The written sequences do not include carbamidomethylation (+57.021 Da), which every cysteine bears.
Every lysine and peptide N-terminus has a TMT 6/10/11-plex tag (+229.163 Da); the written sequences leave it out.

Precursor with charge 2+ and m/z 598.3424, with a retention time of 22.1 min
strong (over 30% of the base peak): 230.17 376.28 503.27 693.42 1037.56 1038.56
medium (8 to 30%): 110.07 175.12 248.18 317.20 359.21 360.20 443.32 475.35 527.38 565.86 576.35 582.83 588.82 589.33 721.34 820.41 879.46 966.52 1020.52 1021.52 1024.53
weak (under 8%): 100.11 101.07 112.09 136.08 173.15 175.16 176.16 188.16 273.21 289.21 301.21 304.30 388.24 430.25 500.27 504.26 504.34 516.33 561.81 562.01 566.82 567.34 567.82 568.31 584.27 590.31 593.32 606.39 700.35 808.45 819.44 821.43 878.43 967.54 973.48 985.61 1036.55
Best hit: SADSMVK
P(correct): 99%
Alternatives: none found
Chemical formula: C45[13C]8H92N10[15N]2O16S
Monoisotopic mass: 1194.6684 Da
Explained intensity: 40%
Backbone bonds with an ion: 6 of 6
Neutral mass: 1194.670 Da
Peak assignments: 230.17 intact tag; 289.21 a1; 317.20 b1; 376.28 y1; 388.24 b2; 475.35 y2; 503.27 b3; 589.33 prec-H2O++; 606.39 y3; 693.42 y4; 721.34 b5; 808.45 y5; 820.41 b6

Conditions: The specimen is from Rattus norvegicus. The sample: material: adenohypophysis; multiplexed conditions: negative control and GnRH (gonadorelin) treated. Peptides were generated by digestion with trypsin. Spectra from Q Exactive HF, fragmentation method HCD.